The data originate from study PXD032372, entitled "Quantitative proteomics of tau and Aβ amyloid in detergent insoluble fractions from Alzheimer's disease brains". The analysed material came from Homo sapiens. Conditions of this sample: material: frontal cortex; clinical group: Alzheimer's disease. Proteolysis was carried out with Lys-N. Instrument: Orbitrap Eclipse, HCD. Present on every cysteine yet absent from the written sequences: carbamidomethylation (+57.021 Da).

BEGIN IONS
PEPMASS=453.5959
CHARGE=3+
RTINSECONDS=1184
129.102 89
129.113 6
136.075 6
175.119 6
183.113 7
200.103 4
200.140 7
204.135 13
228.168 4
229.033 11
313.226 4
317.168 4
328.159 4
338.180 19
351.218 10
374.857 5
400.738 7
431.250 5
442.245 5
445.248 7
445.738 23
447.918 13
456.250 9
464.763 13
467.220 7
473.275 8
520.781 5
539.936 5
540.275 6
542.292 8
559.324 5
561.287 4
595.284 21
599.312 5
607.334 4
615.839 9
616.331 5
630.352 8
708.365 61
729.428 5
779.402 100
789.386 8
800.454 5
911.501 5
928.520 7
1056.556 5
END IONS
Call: KERTTIAQQVKG - 99%
Chemical formula: C57H103N19O19
Precursor mass error: -1.4 ppm
Backbone bonds with an ion: 7 of 11
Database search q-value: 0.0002
Organism: Homo sapiens
Measured neutral mass: 1357.766 Da
Matched peaks:
129.11 → immonium R
204.14 → y2
328.16 → int(AQQ)
400.74 → b7++
447.92 → precursor-NH3+++
456.25 → b8-NH3++
464.76 → b8++
473.28 → y9++
542.29 → y5-NH3
559.32 → y5
599.31 → b5-NH3
607.33 → y11-NH3++
615.84 → y11++
616.33 → b5
630.35 → y6
729.43 → b6
800.45 → b7
911.50 → b8-NH3
928.52 → b8